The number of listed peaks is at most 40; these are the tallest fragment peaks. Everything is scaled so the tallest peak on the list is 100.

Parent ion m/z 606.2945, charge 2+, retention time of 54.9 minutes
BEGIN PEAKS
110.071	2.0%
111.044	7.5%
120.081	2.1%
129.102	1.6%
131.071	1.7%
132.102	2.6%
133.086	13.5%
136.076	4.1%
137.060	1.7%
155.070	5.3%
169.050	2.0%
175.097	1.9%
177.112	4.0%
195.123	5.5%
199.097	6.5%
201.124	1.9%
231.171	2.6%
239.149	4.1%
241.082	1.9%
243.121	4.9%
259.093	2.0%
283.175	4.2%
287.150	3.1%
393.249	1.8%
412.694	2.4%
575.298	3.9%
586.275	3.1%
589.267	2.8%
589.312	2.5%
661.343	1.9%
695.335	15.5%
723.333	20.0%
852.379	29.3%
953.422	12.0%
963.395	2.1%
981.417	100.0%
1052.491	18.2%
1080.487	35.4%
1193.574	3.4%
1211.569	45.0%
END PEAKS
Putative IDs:
- RENWHEEVL (confidence 0.99)
Formula: C53H78N16O17
Share of listed intensity explained: 63%
Cleavages seen: 5 of 8
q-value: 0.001
Protein: Transformation/transcription domain-associated protein (TRRAP, Q9Y4A5)
Residues: 3329-3337
Neutral mass: 1210.574 Da
Peak assignments: imm H (110.071), y1 (132.102), y2 (231.171), internal EE-H2O (241.082), internal EE (259.093), b4 (586.275), a5 (695.335), b5 (723.333), b6 (852.379), a7 (953.422), b7 (981.417), a8 (1052.491), b8 (1080.487)

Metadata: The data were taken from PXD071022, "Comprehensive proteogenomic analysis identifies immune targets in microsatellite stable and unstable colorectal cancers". In terms of species, the sample is from Homo sapiens. Conditions of this sample: material: primary tumor tissue (colon); clinical group: colorectal adenocarcinoma; extract: HLA class I peptides (W6/32 immunoprecipitation). Sample preparation did not include digestion with a protease. Note that the instrument was Orbitrap Ascend.